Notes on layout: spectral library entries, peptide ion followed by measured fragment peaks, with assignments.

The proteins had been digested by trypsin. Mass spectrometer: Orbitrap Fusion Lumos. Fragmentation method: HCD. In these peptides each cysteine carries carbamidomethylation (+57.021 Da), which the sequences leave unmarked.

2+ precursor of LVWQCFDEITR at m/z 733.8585
110.072=174
120.081=352 = immonium F
129.103=251
130.087=102
132.081=62
136.076=306
141.103=157
143.118=64
147.077=63
147.113=143
159.092=999 = immonium W
169.098=129
169.134=378
170.061=256
173.093=128
175.120=185 = y_1
185.166=480 = a_2
187.087=72
187.145=134
197.129=220
200.140=57
201.088=151
201.124=481
204.114=141
213.161=156 = b_2
215.140=121
227.104=65
229.119=180
233.166=140
251.104=182
252.135=68
276.168=121 = y_2
298.120=240
315.146=252
389.252=84 = y_3
472.279=120
506.274=79
518.296=163 = y_4
525.740=106 = y_8-H2O 2+
602.816=73
610.758=163
612.831=92
633.323=135 = y_5
648.361=124
648.612=222
648.863=157
766.420=91
766.755=92
780.380=502
819.461=85
831.794=59
832.128=96
861.434=98
864.145=77
864.479=170
864.813=114
909.416=122
940.422=686 = y_7
973.433=59
1008.503=202
1051.456=232 = y_8-NH3
1068.481=292 = y_8
1152.518=144
1254.559=232 = y_9
Assignment confidence: near certain

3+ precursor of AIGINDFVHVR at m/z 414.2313
86.097=999 = immonium L/I
87.056=40 = immonium N
101.071=60
102.055=42
104.053=325
110.072=121 = immonium H
111.044=57
120.081=567 = immonium F
129.055=55
129.103=299
130.066=61
130.087=115
136.076=218
143.118=634 = int. IG-CO
147.113=203
157.134=831 = a_2
159.092=53
171.113=94 = int. IG
173.129=87
173.451=75
174.059=63
175.119=262 = y_1
177.103=56
185.129=95 = b_2
185.165=100
187.145=73
197.129=50
199.181=88
201.070=107
201.124=127
213.160=103
215.140=38
219.080=89
227.176=39
229.119=79
230.078=74 = int. ND
233.166=67
235.109=40
247.076=195
260.198=177
274.188=107 = y_2
288.204=58
326.245=85
328.188=199
329.196=43 = y_5 2+
360.160=57
373.282=163
377.147=47 = int. NDF
392.254=85
411.248=256 = y_3
435.219=52 = y_7-NH3 2+
441.272=170
443.732=93 = y_7 2+
470.310=40
472.351=173
510.316=196 = y_4
528.785=47 = y_9 2+
585.435=246
657.385=235 = y_5
700.462=559
772.411=157 = y_6
815.441=58
869.430=56 = y_7-NH3
886.454=337 = y_7
Assignment confidence: near certain

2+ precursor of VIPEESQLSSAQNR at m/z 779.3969
101.071=50 = immonium Q
110.072=103
112.051=124
120.081=116
129.103=345
130.087=101
133.043=86
136.062=62
136.076=199
143.118=56
147.113=190
152.057=519
161.060=61
173.129=75
173.450=111
175.120=189 = y_1
178.065=91
185.165=143 = a_2
192.077=53
197.129=66
199.108=80
199.181=86
200.140=74
201.124=109
213.161=52 = b_2
215.140=161
216.099=58
218.151=65
225.124=55
226.119=74
227.103=133
232.084=53
240.135=53
242.151=86
246.092=50
261.157=50
289.097=137
343.210=51
356.146=73
359.176=79
391.196=79
415.231=69
442.213=79
541.281=50
575.290=50 = y_5
662.322=128 = y_6
664.319=50 = y_12-H2O 2+
673.321=330 = y_12 2+
724.842=53
747.876=55
775.408=63 = y_7
781.397=271
781.716=60
781.876=999
782.053=50
895.391=89
903.457=59 = y_8
909.437=51
985.504=67
990.495=92 = y_9
994.465=63
1119.537=90 = y_10
1154.489=57
1267.566=57
Assignment confidence: near certain